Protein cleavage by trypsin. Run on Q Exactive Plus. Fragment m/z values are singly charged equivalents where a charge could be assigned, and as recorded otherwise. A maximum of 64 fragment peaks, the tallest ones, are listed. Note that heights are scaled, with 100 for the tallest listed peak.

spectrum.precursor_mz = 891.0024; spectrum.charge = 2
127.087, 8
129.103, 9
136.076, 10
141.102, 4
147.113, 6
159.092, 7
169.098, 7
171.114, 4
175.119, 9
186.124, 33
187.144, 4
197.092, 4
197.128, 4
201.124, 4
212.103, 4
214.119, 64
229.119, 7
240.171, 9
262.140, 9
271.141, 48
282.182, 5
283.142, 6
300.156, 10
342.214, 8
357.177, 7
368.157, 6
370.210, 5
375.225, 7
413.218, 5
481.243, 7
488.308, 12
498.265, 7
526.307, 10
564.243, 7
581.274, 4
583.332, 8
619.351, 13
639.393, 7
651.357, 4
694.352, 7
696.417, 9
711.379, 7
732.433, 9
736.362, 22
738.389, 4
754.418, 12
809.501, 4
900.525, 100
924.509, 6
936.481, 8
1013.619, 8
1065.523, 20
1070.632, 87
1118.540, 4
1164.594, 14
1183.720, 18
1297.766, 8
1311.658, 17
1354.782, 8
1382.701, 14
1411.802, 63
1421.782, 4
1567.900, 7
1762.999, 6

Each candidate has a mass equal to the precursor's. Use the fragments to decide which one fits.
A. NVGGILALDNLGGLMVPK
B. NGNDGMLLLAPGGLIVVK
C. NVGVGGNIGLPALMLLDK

C, which is NVGVGGNIGLPALMLLDK. Count of matched b and y ions: 4 for A, 1 for B and 18 for C.

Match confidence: 0.99
Annotated peaks: y1 +K at 147.113; y2 +D at 262.140; y3 +L at 375.225; y4 +L at 488.308; y5 +M at 619.351; y6 +L at 732.433; y8 +PA at 900.525; y9 +L at 1013.619; y10 +G at 1070.632; y11 +I at 1183.720; y12 +N at 1297.766; y13 +G at 1354.782; y14 +G at 1411.802; y16 +GV at 1567.900; b2 +NV at 214.119; b3 +G at 271.141; b4 +V at 370.210; b8 at 711.379; y1-H2O at 129.103; b2-NH3 at 197.092; b7-NH3 at 581.274; b8-NH3 at 694.352; a2 at 186.124; a4 at 342.214; int PA-CO at 141.102; int PA at 169.098; int IG at 171.114; int LD-CO at 201.124; int LD at 229.119; int LPA at 282.182; int PALM at 413.218; int PALML at 526.307; int PALMLL at 639.393